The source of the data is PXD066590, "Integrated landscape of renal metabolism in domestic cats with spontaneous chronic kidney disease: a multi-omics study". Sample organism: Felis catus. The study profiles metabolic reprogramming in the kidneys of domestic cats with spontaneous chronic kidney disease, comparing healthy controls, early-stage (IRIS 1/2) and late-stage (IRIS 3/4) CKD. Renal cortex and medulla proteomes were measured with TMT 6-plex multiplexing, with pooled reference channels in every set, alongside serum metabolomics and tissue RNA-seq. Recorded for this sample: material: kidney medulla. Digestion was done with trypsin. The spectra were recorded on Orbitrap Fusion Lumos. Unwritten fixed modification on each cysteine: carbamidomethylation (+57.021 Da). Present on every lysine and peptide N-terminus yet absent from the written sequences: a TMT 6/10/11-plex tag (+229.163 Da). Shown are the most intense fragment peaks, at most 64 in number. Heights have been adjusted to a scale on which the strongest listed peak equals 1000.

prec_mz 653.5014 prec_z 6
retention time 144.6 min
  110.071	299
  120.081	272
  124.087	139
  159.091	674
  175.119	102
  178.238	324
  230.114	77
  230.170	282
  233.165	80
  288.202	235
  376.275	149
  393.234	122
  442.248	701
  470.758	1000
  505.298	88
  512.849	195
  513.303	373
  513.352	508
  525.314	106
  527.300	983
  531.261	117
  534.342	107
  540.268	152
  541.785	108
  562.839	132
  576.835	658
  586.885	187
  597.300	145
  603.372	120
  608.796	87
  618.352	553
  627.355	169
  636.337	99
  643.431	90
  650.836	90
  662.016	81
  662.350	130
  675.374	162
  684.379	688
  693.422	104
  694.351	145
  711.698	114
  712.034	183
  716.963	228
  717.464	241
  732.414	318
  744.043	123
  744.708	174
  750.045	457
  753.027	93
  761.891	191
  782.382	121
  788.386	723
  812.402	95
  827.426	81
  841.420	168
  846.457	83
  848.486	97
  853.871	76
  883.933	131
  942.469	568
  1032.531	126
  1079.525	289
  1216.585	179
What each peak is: 175.119 [y1]; 288.202 [y2]; 694.351 [y5]; 841.420 [y6]; 942.469 [y7]; 1079.525 [y8]; 540.268 [y8^2]; 1216.585 [y9]; 608.796 [y9^2]; 711.698 [y14^3]; 750.045 [y15^3]; 788.386 [y16^3]; 393.234 [b1]; 603.372 [b3]; 732.414 [b4]; 576.835 [b8^2]; 627.355 [b9^2]; 684.379 [b10^2]; 531.261 [y8-H2O^2]; 618.352 [b9-H2O^2]; 675.374 [b10-H2O^2]; 883.933 [b13-NH3^2]; 110.071 [immonium H]; 120.081 [immonium F]; 159.091 [immonium W]; 230.170 [cleaved tag]; 712.034 [y14^3 M+1]
Peptide: YPIEHGIITNWDDMEKIWHHTFYNELR (very high, 99%)
Mods: only the fixed ones
Chemical formula: C176[13C]8H265N43[15N]2O48S
Explained intensity: 51%
Backbone bonds with an ion: 16 of 26
Neutral mass: 3914.965 Da